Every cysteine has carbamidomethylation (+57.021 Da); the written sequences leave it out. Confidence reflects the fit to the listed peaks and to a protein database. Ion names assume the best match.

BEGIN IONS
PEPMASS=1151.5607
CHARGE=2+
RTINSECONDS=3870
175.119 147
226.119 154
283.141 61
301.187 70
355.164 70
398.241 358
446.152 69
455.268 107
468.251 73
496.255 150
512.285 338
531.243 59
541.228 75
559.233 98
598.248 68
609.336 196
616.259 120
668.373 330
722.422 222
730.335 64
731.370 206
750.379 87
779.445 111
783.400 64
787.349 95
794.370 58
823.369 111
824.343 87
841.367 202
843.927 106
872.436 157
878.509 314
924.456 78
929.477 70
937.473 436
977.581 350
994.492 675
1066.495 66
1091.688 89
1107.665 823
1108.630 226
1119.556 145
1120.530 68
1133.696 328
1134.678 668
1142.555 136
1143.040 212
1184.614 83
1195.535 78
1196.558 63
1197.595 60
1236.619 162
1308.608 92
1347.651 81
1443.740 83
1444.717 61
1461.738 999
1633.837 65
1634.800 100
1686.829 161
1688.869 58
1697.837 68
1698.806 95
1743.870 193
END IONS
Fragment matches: {"1461.738": "y16", "994.492": "y12", "937.473": "y11", "398.241": "y4", "512.285": "y6", "668.373": "y8", "1143.040": "precursor-NH3²⁺", "731.370": "y16²⁺", "841.367": "b9", "1743.870": "y19", "1236.619": "y14", "1686.829": "y18", "872.436": "y19²⁺", "226.119": "internal-PQ", "1142.555": "precursor-H2O²⁺", "616.259": "b7", "823.369": "b9-H2O", "455.268": "y5", "843.927": "y18²⁺", "559.233": "b6", "1308.608": "b13", "824.343": "b9-NH3", "1443.740": "y16-H2O", "1347.651": "y15-NH3", "1195.535": "b12", "541.228": "b6-H2O", "355.164": "internal-PQE", "301.187": "y3", "446.152": "b5", "598.248": "b7-H2O", "783.400": "y9", "283.141": "internal-GPQ", "1444.717": "y16-NH3", "531.243": "a6"}
First choice: GGESDLGPQPQELGPGDGVGGPPGK
Estimated confidence: 0.99
Modified residues: none
Precursor error: +8.5 ppm
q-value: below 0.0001
Precursor neutral mass: 2301.107 Da

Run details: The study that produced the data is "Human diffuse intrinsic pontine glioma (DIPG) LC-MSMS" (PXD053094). Biological source: Homo sapiens. Cleavage enzyme: trypsin. Spectra from Q Exactive HF, fragmentation method HCD.